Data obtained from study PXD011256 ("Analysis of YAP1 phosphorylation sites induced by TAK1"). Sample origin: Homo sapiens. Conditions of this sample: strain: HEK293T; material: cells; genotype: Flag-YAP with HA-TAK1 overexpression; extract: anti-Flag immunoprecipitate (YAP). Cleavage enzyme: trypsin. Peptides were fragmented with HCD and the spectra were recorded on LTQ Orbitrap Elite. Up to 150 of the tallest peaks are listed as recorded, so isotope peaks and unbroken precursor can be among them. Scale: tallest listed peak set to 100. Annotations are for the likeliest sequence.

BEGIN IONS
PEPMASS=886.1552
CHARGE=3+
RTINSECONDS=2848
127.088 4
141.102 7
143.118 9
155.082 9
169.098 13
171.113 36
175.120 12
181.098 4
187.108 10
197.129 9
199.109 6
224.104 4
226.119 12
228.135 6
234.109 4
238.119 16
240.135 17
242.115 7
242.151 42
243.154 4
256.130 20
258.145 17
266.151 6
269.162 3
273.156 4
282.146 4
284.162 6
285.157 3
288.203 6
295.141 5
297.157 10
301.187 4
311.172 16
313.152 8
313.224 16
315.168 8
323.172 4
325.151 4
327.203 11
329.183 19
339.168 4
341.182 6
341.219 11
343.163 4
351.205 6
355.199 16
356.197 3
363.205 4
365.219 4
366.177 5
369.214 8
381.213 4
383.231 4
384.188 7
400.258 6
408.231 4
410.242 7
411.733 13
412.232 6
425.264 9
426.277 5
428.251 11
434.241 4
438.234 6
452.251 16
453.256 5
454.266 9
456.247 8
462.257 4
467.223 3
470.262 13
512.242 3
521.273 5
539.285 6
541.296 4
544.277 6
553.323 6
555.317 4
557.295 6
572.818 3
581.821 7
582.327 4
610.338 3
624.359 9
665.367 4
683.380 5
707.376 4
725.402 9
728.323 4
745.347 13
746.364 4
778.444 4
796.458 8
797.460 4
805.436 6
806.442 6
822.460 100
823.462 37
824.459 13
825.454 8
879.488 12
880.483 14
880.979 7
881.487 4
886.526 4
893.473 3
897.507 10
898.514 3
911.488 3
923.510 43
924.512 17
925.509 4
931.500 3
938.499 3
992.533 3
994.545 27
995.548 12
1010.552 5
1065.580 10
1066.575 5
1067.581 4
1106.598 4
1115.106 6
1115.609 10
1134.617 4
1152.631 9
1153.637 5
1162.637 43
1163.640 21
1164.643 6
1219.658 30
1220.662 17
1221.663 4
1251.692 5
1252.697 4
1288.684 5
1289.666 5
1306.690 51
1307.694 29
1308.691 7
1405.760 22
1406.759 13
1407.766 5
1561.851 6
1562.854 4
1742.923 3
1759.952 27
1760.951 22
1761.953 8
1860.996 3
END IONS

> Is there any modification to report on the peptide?
No, none.

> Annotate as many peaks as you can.
y1 +R (175.120), y2 +L (288.203), y3 +H (425.264), y4 +Q (553.323), y5 +A (624.359), y6 +T (725.402), y6(2+) (363.205), y7 +P (822.460), y7(2+) (411.733), y8 +T (923.510), y8(2+) (462.257), y10 +AA (1065.580), y11 +P (1162.637), y11(2+) (581.821), y12 +G (1219.658), y12(2+) (610.338), y13 +S (1306.690), y14 +V (1405.760), y16 +GV (1561.851), y18 +PT (1759.952), y18(2+) (880.483), y19 +T (1860.996), y23(2+) (1115.106), b2 +LG (171.113), b3 +A (242.151), b4 +V (341.219), b5 +S (428.251), b8 +PGT (683.380), b9 +L (796.458), b10 +T (897.507), b13 +PTG (1152.631), b14 +V (1251.692), y7-17 (805.436), y11-18(2+) (572.818), y13-18 (1288.684), y13-17 (1289.666), y23-17(2+) (1106.598), b5-18 (410.242), b8-18 (665.367), b9-18 (778.444), b10-18 (879.488), b13-18 (1134.617), a2 (143.118), a4 (313.224), a5 (400.258), internal PG-28 (127.088), internal PA-28 (141.102), internal PG (155.082), internal PA (169.098), internal TP-18 (181.098), internal VS (187.108), internal TP (199.109), internal SPG-18 (224.104), internal GPA (226.119), internal GAV (228.135), internal PGT-18 (238.119), internal PAA (240.135), internal SPG (242.115), internal PGT (256.130), internal AVS (258.145), internal VSP-18 (266.151), internal VSP (284.162), internal GPAA (297.157), internal SGPA (313.152), internal GAVS (315.168), internal VSPG (341.182), internal SPGT (343.163), internal AVSP (355.199), internal PGTL (369.214), internal PAATP (438.234), internal PTGVV (454.266), internal PGTLT (470.262), internal PAATPT (539.285), internal PTGVVS (541.296), b3 iso1 (243.154), y7(2+) iso1 (412.232), y11(2+) iso1 (582.327), b9 iso1 (797.460), y7-17 iso1 (806.442), y7 iso1 (823.462), y7 iso2 (824.459), y18(2+) iso1 (880.979), y18(2+) iso2 (881.487), b10 iso1 (898.514), y8 iso1 (924.512), y8 iso2 (925.509), y10 iso1 (1066.575), y10 iso2 (1067.581), y23(2+) iso1 (1115.609), b13 iso1 (1153.637), y11 iso1 (1163.640), y11 iso2 (1164.643), y12 iso1 (1220.662), y12 iso2 (1221.663), b14 iso1 (1252.697), y13 iso1 (1307.694), y13 iso2 (1308.691), y14 iso1 (1406.759), y14 iso2 (1407.766), y16 iso1 (1562.854), y18 iso1 (1760.951), y18 iso2 (1761.953)

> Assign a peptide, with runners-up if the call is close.
LGAVSPGTLTPTGVVSGPAATPTAQHLR
Certainty: 99%

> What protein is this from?
Transcriptional coactivator YAP1 (YAP1, P46937), residues 134 to 161.

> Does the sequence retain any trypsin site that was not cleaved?
No missed cleavages.

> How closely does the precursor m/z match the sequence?
The error is +3.5 ppm, given a calculated m/z of 886.1521.